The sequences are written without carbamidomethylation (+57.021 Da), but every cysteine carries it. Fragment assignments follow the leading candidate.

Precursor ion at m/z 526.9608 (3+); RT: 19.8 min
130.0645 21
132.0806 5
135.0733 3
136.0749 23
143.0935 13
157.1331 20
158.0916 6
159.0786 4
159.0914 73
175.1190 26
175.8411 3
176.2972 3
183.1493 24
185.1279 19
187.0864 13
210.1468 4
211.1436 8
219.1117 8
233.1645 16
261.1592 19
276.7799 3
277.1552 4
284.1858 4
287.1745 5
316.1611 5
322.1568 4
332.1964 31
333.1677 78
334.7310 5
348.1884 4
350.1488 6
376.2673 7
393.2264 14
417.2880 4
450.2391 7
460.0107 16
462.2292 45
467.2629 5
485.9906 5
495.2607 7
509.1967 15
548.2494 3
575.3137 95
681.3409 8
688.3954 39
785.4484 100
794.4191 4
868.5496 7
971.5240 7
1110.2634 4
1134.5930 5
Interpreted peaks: 175.1190 = y1; 462.2292 = y4; 575.3137 = y5; 688.3954 = y6; 785.4484 = y7; 393.2264 = y7++; 971.5240 = y8; 1134.5930 = y9; 185.1279 = b2; 332.1964 = b3; 794.4191 = b6; 158.0916 = y1-NH3; 316.1611 = y3-NH3; 157.1331 = a2; 183.1493 = int(PL-CO); 211.1436 = int(PL); 219.1117 = int(AF); 233.1645 = int(FL-CO); 261.1592 = int(FL); 277.1552 = int(LY); 322.1568 = int(YW-CO); 350.1488 = int(YW); 495.2607 = int(AFLY); 136.0749 = Y immonium; 159.0914 = W immonium
Putative peptide: IAFLYWPLLESAR, 0.99
Modifications: none
Chemical formula: C78H115N17O18
Theoretical neutral mass: 1577.8606 Da
Share of listed intensity explained: 71%
Backbone bonds with an ion: 9 of 12
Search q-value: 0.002
Neutral mass: 1577.861 Da
Residues the ladder does not order: I1-A2, E10-A12

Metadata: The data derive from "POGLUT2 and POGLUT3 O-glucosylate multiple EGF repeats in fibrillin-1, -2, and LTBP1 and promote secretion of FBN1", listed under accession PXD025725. Taxonomy: Homo sapiens. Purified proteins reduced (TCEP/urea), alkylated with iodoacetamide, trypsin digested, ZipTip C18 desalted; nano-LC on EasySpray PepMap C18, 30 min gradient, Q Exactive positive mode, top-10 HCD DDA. Sample conditions: strain: HEK293T; material: recombinant protein purified from conditioned medium; genotype: wild type; protein: FBN1 N-terminal fragment. Protein cleavage by trypsin. Acquisition: HCD on Q Exactive.